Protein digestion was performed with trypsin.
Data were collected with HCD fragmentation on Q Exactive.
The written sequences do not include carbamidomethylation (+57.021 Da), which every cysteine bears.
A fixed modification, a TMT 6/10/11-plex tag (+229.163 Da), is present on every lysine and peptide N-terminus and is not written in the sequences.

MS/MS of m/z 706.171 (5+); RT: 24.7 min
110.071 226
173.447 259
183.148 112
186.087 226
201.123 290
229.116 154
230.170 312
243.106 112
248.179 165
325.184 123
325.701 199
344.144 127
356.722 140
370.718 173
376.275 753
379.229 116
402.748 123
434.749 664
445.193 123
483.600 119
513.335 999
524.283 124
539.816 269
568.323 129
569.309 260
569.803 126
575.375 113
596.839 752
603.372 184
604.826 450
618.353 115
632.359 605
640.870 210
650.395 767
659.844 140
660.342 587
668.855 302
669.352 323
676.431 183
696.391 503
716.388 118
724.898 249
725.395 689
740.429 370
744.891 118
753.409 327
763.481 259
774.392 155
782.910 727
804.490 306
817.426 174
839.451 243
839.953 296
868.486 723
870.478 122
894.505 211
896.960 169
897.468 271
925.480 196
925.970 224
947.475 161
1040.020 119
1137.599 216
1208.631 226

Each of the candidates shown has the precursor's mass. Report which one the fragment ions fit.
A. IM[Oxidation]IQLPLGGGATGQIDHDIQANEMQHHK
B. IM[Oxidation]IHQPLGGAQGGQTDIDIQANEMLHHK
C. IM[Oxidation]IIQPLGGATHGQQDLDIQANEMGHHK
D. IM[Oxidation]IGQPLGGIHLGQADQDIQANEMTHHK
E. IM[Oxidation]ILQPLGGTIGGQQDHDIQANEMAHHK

Choice B, IM[Oxidation]IHQPLGGAQGGQTDIDIQANEMLHHK. b and y ions that find a matching peak: 5 for A, 31 for B, 5 for C, 5 for D and 5 for E.

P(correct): 99%
Fragment annotation: {"110.071": "H immonium", "186.087": "internal QG", "201.123": "internal DI-CO", "229.116": "internal DI", "230.170": "whole tag", "243.106": "internal QGG", "325.184": "internal PLGG", "325.701": "y3^2+", "344.144": "internal DID", "370.718": "b4^2+", "376.275": "y1", "434.749": "b5^2+", "445.193": "internal TDID", "513.335": "y2", "524.283": "internal PLGGAQ", "539.816": "b7^2+", "568.323": "b8^2+", "569.309": "y7^2+", "575.375": "a3", "596.839": "b9^2+", "603.372": "b3", "604.826": "y8^2+", "632.359": "b10^2+", "650.395": "y3", "659.844": "y9-H2O^2+", "660.342": "y9-NH3^2+", "668.855": "y9^2+", "669.352": "y9^2+ isotope", "676.431": "b4-CH4SO", "696.391": "b11^2+", "716.388": "b12-NH3^2+", "724.898": "b12^2+", "725.395": "y10^2+", "740.429": "b4", "744.891": "b13-NH3^2+", "753.409": "b13^2+", "763.481": "y4", "774.392": "y11-NH3^2+", "782.910": "y11^2+", "804.490": "b5-CH4SO", "817.426": "b14^2+", "839.451": "y12^2+", "839.953": "y12^2+ isotope", "868.486": "b5", "894.505": "y5", "896.960": "y13^2+", "897.468": "y13^2+ isotope", "925.480": "b16^2+", "947.475": "y14^2+", "1040.020": "y16^2+", "1137.599": "y7", "1208.631": "y8"}